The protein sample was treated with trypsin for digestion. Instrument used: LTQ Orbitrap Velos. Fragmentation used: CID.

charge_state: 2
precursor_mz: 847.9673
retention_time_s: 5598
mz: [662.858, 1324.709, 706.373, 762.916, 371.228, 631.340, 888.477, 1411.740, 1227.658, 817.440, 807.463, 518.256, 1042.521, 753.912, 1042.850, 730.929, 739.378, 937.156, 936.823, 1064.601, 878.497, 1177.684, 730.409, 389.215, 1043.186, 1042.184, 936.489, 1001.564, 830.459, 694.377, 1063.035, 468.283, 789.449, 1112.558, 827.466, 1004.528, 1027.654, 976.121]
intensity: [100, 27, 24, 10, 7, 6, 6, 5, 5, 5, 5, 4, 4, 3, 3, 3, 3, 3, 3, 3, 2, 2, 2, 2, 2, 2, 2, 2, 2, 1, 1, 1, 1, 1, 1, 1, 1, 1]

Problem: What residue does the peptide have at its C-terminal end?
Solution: R (arginine).

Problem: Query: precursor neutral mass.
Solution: First m/z − 1.00728, then × 2: 1693.920 Da.

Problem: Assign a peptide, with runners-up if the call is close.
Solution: GILSPPEIASVLEVDR
Est. probability: 99%

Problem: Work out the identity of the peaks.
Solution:
371.228: b(4)+
389.215: y(3)+
468.283: b(5)+
518.256: y(4)+
631.340: y(5)+
662.858: y(12)++
694.377: b(7)+
706.373: y(13)++
730.409: y(6)+
753.912: y(14)-H2O++
762.916: y(14)++
789.449: b(8)-H2O+
807.463: b(8)+
817.440: y(7)+
878.497: b(9)+
888.477: y(8)+
1001.564: y(9)+
1064.601: b(11)+
1177.684: b(12)+
1227.658: y(11)+
1324.709: y(12)+
1411.740: y(13)+

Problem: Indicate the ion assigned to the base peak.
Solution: The identity of the m/z 662.858 peak is y(12)++: the last 12 residues (PPEIASVLEVDR), charge 2+.

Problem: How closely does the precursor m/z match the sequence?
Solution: The error is -3.0 ppm relative to the theoretical m/z of 847.9698.